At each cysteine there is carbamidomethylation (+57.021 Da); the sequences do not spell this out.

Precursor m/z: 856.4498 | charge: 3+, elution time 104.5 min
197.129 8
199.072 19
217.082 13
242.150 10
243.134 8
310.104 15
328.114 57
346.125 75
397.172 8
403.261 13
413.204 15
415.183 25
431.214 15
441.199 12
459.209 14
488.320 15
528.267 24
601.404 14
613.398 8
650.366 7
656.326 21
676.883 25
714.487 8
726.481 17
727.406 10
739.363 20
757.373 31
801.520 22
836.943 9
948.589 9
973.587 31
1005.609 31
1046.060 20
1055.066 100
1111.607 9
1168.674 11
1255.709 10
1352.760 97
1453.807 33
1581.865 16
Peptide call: ESEIPTSEIQ[Deamidated]TPSYGFSLLKVKI
Est. probability: 60%
Next best: none of these - 40%
Measured neutral mass: 2566.328 Da
Peak assignments: 199.072: b2-H2O+, 217.082: b2+, 328.114: b3-H2O+, 346.125: b3+, 415.183: int(PTSE), 431.214: a4+, 441.199: b4-H2O+, 459.209: b4+, 528.267: int(PTSEI), 1046.060: y19-H2O++, 1055.066: y19++, 1111.607: y20++, 1581.865: y14+

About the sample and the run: Organism: Homo sapiens. Recorded for this sample: strain: A549; material: cells; treatment: TNF-alpha; extract: diGly ubiquitin remnant enrichment, SCX fractionation; method: SILAC labelling; fraction: 2. Precursor fragmentation: HCD.